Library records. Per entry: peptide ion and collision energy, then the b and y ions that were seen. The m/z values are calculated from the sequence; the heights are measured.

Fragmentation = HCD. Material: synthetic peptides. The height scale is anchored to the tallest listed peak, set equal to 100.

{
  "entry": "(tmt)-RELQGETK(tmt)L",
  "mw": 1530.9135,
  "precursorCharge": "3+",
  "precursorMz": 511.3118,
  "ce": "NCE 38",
  "x": [132.102, 193.639, 258.161, 314.703, 378.732, 386.271, 407.243, 471.764, 489.360, 515.314, 522.288, 590.407, 628.398, 719.450, 756.457, 776.472, 813.478, 904.530, 942.521, 1017.614, 1043.568],
  "I": [17, 12, 45, 19, 33, 17, 17, 71, 76, 10, 18, 100, 27, 24, 9, 81, 5, 9, 14, 9, 10],
  "ann": ["y1+", "b1++", "b2++", "b3++", "b4++", "b1+", "b5++", "b6++", "y2+", "b2+", "b7++", "y3+", "b3+", "y4+", "b4+", "y5+", "b5+", "y6+", "b6+", "y7+", "b7+"]
}

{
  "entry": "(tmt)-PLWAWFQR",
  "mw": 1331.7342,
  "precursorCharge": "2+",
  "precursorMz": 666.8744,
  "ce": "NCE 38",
  "x": [175.119, 303.178, 327.223, 440.307, 450.246, 626.386, 636.325, 697.423, 707.362, 883.503, 893.442, 1006.526, 1030.571, 1158.630],
  "I": [82, 12, 5, 56, 10, 48, 16, 100, 27, 48, 32, 14, 16, 14],
  "ann": ["y1+", "y2+", "b1+", "b2+", "y3+", "b3+", "y4+", "b4+", "y5+", "b5+", "y6+", "y7+", "b6+", "b7+"]
}

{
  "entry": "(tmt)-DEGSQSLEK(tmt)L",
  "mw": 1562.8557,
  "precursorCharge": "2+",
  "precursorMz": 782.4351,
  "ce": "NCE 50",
  "x": [345.197, 474.240, 489.360, 531.261, 618.293, 618.402, 731.486, 746.352, 833.384, 946.468],
  "I": [100, 29, 9, 22, 18, 4, 1, 16, 9, 2],
  "ann": ["b1+", "b2+", "y2+", "b3+", "b4+", "y3+", "y4+", "b5+", "b6+", "b7+"]
}